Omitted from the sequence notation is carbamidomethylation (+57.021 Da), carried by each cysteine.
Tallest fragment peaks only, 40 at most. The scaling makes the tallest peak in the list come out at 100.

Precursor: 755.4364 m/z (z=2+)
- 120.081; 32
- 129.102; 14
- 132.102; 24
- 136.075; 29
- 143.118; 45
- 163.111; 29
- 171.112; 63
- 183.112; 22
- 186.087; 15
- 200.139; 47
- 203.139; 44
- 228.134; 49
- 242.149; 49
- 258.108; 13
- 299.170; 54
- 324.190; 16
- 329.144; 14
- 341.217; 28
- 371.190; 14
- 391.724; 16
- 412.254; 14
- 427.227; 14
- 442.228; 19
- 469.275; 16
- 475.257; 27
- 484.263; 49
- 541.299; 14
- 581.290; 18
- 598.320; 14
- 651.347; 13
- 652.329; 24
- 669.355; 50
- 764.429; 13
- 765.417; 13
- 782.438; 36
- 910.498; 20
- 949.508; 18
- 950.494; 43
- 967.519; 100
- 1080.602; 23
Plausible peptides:
* QVLQEALQGLQVAL (0.99)
Modified residues: none | Error: +1.3 ppm | Intensity explained: 80% | Protein's organism: Homo sapiens | Neutral mass: 1508.858 Da | Residues the ladder does not order: Q1-V2, Q11-V12
Peak identities:
y1 132.102
int(GL-28) 143.118
int(GL) 171.112
int(QG) 186.087
a2 200.139
y2 203.139
b2 228.134
int(LQ) 242.149
int(QE) 258.108
int(LQG) 299.170
b3-17 324.190
int(QEA) 329.144
b3 341.217
int(LQE) 371.190
y4-18 412.254
int(QGLQ) 427.227
int(LQEA) 442.228
b4 469.275
b5-17 581.290
b5 598.320
b6-18 651.347
b6-17 652.329
b6 669.355
b7-18 764.429
b7-17 765.417
b7 782.438
b8 910.498
b9-18 949.508
b9-17 950.494
b9 967.519
b10 1080.602

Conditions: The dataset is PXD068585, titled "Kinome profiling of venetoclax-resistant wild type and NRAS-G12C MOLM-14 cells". The sample was obtained from Homo sapiens. The sample: strain: MOLM-14; material: cells; genotype: NRAS G12C; extract: multiplexed kinase inhibitor bead enrichment. Proteins were cut into peptides with trypsin. Setup: Q Exactive HF, HCD.